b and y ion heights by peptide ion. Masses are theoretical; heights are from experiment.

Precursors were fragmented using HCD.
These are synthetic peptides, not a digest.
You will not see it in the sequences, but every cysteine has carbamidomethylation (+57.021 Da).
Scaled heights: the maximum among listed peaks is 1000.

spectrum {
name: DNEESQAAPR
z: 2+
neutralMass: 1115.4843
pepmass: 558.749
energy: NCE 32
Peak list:
175.119 90 = y1
230.077 470 = b2
272.172 630 = y2
315.172 10 = y6^2+
343.209 390 = y3
359.120 210 = b3
414.246 470 = y4
488.162 50 = b4
542.305 280 = y5
575.194 20 = b5
629.337 1000 = y6
758.379 610 = y7
774.290 20 = b7
887.422 370 = y8
}

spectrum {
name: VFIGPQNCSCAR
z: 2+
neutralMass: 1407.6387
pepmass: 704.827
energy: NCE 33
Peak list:
175.119 229 = y1
246.156 53 = y2
247.144 515 = b2
406.187 70 = y3
493.219 76 = y4
496.705 527 = y8^2+
525.216 304 = y9^2+
581.758 118 = y10^2+
653.249 170 = y5
767.292 373 = y6
895.351 94 = y7
992.404 419 = y8
1049.425 1000 = y9
1162.509 324 = y10
1163.497 110 = b10
}

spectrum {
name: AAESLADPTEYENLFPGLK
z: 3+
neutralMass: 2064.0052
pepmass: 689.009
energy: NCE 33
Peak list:
143.081 437 = b2
147.113 500 = y1
260.197 124 = y2
272.124 129 = b3
414.271 1000 = y4
561.340 367 = y5
658.304 137 = b7
788.466 317 = y7
856.405 198 = b9
985.447 600 = b10
1080.572 205 = y9
}

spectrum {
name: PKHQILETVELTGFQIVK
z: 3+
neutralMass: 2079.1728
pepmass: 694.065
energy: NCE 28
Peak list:
147.113 517 = y1
226.155 103 = b2
246.181 103 = y2
359.265 138 = y3
396.734 138 = y7^2+
423.745 69 = b7^2+
453.276 69 = y8^2+
474.269 345 = b8^2+
487.324 69 = y4
523.803 517 = b9^2+
588.325 896 = b10^2+
604.357 103 = b5
634.392 138 = y5
644.867 483 = b11^2+
691.414 828 = y6
695.390 172 = b12^2+
717.441 138 = b6
723.901 103 = b13^2+
792.461 1000 = y7
797.435 69 = b14^2+
846.483 241 = b7
861.465 103 = b15^2+
905.545 655 = y8
918.007 138 = b16^2+
947.531 241 = b8
1034.588 793 = y9
1046.599 138 = b9
1133.656 103 = y10
1175.642 207 = b10
}

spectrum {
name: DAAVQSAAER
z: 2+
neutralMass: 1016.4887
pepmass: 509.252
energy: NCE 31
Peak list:
175.119 70 = y1
187.071 480 = b2
258.108 850 = b3
304.162 30 = y2
331.167 70 = y6^2+
357.177 140 = b4
375.199 70 = y3
380.701 40 = y7^2+
416.220 20 = y8^2+
446.236 130 = y4
533.268 580 = y5
661.326 1000 = y6
760.395 410 = y7
831.432 190 = y8
}

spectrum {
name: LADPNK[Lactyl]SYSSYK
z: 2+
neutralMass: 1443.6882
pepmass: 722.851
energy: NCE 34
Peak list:
147.113 161 = y1
185.128 323 = b2
300.155 127 = b3
397.208 55 = y3
511.251 383 = b5
630.791 854 = y10^2+
666.309 1000 = y11^2+
1260.574 230 = y10
1331.611 92 = y11
}